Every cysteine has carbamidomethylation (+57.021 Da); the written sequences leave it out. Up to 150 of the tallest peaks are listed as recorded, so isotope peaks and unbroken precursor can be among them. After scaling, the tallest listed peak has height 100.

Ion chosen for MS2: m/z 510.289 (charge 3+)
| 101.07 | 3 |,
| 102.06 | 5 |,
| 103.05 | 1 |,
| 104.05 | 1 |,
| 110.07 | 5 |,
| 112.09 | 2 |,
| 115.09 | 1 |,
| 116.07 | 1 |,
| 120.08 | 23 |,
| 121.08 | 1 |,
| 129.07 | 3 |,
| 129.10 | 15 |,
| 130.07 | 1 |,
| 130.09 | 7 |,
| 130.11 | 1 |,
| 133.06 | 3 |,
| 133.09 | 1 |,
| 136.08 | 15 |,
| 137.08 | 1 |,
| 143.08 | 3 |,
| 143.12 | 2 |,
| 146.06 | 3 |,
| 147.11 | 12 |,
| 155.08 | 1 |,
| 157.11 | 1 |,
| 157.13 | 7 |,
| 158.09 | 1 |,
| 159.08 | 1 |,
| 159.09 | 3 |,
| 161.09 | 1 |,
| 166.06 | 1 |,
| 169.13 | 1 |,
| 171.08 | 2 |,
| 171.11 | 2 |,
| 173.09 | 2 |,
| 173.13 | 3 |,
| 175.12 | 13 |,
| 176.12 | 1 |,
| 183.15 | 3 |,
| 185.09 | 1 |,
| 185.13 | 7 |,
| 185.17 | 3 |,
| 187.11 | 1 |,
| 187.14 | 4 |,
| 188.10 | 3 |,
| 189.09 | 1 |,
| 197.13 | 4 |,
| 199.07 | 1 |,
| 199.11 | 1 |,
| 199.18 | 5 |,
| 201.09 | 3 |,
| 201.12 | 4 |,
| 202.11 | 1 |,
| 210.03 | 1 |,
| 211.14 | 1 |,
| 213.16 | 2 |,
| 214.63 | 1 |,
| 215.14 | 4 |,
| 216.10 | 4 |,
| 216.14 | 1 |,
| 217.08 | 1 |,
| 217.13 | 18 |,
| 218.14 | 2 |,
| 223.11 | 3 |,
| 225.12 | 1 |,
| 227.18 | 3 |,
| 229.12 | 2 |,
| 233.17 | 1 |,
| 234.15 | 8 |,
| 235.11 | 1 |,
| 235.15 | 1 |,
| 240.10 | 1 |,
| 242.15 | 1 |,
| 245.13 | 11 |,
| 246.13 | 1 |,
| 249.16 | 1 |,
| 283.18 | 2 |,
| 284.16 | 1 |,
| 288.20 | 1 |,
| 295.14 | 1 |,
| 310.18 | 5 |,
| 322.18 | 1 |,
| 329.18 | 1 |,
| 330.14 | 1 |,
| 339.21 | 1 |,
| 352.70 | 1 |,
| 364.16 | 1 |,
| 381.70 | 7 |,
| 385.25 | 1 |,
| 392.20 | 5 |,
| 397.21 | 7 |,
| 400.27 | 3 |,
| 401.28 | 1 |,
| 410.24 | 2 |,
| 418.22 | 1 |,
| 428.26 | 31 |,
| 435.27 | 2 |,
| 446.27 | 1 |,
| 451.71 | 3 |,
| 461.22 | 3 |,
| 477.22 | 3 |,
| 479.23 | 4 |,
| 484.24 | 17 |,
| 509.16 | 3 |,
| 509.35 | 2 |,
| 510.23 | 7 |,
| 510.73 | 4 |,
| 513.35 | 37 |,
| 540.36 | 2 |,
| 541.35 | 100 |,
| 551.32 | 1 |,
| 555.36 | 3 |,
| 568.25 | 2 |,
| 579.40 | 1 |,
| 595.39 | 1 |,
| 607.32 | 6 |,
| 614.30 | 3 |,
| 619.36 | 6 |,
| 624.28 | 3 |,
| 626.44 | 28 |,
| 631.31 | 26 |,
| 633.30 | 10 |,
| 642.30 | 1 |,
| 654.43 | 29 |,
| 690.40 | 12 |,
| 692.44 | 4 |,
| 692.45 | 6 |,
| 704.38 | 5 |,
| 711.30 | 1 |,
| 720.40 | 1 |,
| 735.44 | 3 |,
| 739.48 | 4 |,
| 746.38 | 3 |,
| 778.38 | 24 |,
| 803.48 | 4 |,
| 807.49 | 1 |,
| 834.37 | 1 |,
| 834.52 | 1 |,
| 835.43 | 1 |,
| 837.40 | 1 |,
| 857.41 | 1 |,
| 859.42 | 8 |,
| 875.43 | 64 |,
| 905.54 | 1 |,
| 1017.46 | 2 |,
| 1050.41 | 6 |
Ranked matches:
- RVTAIIPFFSYSK (confidence 99%)
Modified residues: none; Chemical formula: C74H113N17O18; Intensity explained: 67%; Cleavages seen: 9 of 12; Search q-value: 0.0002; From protein: ribose-phosphate diphosphokinase (Tb05.26K5.180, Q57ZX2); Residues: 139-151; Observed mass: 1527.845 Da
Labelled peaks:
| m/z | ion |
|---|---|
| 541.35 | b5 |
| 875.43 | y7 |
| 513.35 | a5 |
| 428.26 | b4 |
| 654.43 | b6 |
| 626.44 | a6 |
| 631.31 | y5 |
| 778.38 | y6 |
| 120.08 | imm F |
| 217.13 | int PF-28 |
| 484.24 | y4 |
| 136.08 | imm Y |
| 129.10 | y1-18 |
| 147.11 | y1 |
| 245.13 | int PF |
| 234.15 | y2 |
| 157.13 | int AI-28 |
| 397.21 | y3 |
| 130.09 | y1-17 |
| 185.13 | int AI |
| 392.20 | int PFF |
| 199.18 | int II-28 |
| 201.12 | int VT |
| 227.18 | int II |
| 173.13 | int VT-28 |
| 400.27 | a4 |
| 183.15 | int IP-28 |
| 218.14 | int PF-28+i |
| 173.09 | int TA |
| 112.09 | imm R-17 |
| 214.63 | b4^2 |
| 642.30 | int PFFSY |
| 235.11 | int FS |
| 121.08 | imm F+i |
| 216.14 | y2-18 |
| 137.08 | imm Y+i |
| 295.14 | int FF |
| 235.15 | y2+i |
| 199.11 | y3^2 |
| 130.11 | y1-18+i |
| 155.08 | int TA-18 |
| 211.14 | int IP |
| 246.13 | int PF+i |

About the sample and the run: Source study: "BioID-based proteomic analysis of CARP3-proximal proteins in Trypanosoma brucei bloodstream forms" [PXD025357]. This one is from Trypanosoma brucei. Experimental condition: material: cells; time: bloodstream form. The protease here was trypsin. Spectra from Q Exactive. Fragments with a clear isotope pattern were recalculated as singly charged ions.